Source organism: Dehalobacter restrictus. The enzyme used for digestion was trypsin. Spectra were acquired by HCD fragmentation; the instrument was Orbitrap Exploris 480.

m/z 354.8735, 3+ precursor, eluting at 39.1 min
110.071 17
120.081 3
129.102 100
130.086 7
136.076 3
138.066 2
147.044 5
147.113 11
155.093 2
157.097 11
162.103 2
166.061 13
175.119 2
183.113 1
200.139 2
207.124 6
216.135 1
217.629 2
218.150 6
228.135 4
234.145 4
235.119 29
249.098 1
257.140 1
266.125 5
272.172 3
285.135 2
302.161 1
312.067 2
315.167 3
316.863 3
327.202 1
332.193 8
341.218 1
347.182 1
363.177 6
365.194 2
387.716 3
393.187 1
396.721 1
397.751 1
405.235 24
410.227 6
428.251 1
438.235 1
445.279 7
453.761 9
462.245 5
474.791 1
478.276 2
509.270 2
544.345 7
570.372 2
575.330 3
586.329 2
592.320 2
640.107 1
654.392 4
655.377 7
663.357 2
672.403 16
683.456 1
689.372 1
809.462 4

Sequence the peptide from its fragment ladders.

The precursor at m/z 354.8735 with charge 3+ has a neutral mass of 1061.599 Da.

y-ion series, C-terminus onward, starting at 19.018 (water plus a proton):
y1 147.113: +128.095 = K
y2 218.150: +71.037 = A
y3 332.193: +114.043 = N
y4 445.279: +113.086 = L/I
y5 544.345: +99.066 = V
y6 672.403: +128.058 = Q
y7 809.462: +137.059 = H
Beyond the last y ion, up to the whole peptide (MH+): 253.14 = a gap, perhaps P + R

These singly charged ions give only part of the sequence: [253.14 Da]HQVLNAK. Read L as L or I.

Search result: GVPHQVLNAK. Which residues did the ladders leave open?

253.14 = GVP (calculated 253.143)
Calculated mass 1061.598 Da; observed 1061.599 Da.

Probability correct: 99%
Annotated peaks:
147.113,y1
218.150,y2
332.193,y3
445.279,y4
544.345,y5
672.403,y6
809.462,y7
405.235,y7^2+
453.761,y8^2+
157.097,b2
130.086,y1-NH3
200.139,y2-H2O
315.167,y3-NH3
428.251,y4-NH3
655.377,y6-NH3
396.721,y7-NH3^2+
129.102,a2
207.124,PH-CO internal
228.135,QV internal
235.119,PH internal
266.125,HQ internal
327.202,VLN internal
341.218,QVL internal
363.177,PHQ internal
365.194,HQV internal
462.245,VPHQ internal
478.276,HQVL internal
575.330,PHQVL internal
689.372,PHQVLN internal
110.071,immonium H